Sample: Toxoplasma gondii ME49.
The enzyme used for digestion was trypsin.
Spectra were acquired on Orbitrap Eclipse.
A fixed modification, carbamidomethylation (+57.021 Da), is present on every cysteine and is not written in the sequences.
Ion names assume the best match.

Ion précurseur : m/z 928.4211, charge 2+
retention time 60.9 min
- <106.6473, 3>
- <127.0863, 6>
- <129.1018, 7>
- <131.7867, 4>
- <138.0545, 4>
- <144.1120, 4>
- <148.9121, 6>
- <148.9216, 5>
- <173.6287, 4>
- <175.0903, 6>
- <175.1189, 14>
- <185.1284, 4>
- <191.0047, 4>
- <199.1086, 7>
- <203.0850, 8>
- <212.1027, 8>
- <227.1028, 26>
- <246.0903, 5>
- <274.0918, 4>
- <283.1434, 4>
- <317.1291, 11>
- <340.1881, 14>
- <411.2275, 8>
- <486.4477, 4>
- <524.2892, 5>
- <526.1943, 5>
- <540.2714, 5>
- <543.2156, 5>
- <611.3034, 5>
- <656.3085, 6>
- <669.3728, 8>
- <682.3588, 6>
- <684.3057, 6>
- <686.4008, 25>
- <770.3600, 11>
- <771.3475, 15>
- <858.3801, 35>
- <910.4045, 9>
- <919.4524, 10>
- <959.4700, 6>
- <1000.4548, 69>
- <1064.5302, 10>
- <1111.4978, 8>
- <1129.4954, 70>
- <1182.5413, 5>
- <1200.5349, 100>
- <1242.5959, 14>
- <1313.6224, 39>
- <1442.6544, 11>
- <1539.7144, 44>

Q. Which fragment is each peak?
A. [(175.0903, "a2"), (175.1189, "y1"), (185.1284, "int(LA)"), (199.1086, "int(PE-CO)"), (203.0850, "b2"), (212.1027, "int(NP)"), (227.1028, "int(PE)"), (246.0903, "int(MN)"), (317.1291, "b3"), (340.1881, "int(PEL)"), (411.2275, "int(PELA)"), (524.2892, "y4"), (526.1943, "b5-NH3"), (540.2714, "int(PELAE)"), (611.3034, "int(PELAEA)"), (656.3085, "b6"), (770.3600, "y14++"), (771.3475, "y6"), (858.3801, "y7"), (910.4045, "b9-NH3"), (1000.4548, "y9"), (1129.4954, "y10"), (1200.5349, "y11"), (1313.6224, "y12"), (1442.6544, "y13"), (1539.7144, "y14")]

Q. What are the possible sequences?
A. AMNPELAEAASSCSVYR, 99%

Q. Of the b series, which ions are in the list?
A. b2, b3 and b6.

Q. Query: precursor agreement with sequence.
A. Since the calculated m/z is 928.4193, the error works out to +1.9 ppm.